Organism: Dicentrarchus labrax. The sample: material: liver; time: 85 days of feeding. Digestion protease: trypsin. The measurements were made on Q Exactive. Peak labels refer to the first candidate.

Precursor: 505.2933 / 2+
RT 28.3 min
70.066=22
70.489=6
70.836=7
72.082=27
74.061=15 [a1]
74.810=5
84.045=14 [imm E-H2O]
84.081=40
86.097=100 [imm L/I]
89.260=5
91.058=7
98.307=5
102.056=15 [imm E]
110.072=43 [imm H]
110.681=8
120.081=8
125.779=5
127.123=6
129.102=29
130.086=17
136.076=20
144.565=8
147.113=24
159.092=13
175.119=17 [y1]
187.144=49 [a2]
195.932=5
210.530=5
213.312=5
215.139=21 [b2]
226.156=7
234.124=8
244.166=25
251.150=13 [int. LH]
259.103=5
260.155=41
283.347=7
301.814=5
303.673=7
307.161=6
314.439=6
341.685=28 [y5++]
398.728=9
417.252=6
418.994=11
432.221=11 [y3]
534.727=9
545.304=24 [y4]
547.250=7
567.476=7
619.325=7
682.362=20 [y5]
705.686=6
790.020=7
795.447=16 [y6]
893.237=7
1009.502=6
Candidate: TILHIQER [possible, 50%]; alternatively TLLHIQER [possible, 50%]
Measured neutral mass: 1008.572 Da